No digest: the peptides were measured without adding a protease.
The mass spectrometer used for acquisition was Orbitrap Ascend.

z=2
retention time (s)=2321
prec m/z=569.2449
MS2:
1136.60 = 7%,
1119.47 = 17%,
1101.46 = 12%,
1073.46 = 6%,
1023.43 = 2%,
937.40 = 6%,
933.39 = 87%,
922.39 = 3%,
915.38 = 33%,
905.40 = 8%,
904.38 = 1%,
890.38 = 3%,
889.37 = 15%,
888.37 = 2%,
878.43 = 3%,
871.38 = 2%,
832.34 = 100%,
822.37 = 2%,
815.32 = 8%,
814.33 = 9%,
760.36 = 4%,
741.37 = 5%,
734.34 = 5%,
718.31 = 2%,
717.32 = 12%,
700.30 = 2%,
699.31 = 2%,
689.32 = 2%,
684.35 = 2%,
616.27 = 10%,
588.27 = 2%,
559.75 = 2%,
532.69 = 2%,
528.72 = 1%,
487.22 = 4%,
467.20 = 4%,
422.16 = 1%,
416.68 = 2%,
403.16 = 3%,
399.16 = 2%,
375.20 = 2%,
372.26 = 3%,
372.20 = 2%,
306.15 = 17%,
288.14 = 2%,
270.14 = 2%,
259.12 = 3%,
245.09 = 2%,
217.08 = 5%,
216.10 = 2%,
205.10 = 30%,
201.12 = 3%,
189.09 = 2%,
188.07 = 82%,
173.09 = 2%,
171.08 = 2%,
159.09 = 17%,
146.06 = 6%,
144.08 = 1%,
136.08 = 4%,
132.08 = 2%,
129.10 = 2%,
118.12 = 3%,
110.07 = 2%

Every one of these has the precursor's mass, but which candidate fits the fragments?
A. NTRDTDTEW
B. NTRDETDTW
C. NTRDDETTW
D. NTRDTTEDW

Answer: B

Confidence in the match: 99%
Explained peaks: 159.09 = imm. W, 189.09 = int. TD-CO, 205.10 = y1+, 216.10 = b2+, 217.08 = int. TD, 288.14 = y2-H2O+, 306.15 = y2+, 372.20 = b3+, 403.16 = y3-H2O+, 416.68 = b7++, 467.20 = b8++, 487.22 = b4+, 588.27 = a5+, 616.27 = b5+, 689.32 = a6+, 699.31 = b6-H2O+, 700.30 = b6-NH3+, 717.32 = b6+, 814.33 = b7-H2O+, 815.32 = b7-NH3+, 832.34 = b7+, 904.38 = y7-H2O+, 905.40 = a8+, 915.38 = b8-H2O+, 922.39 = y7+, 933.39 = b8+, 1023.43 = y8+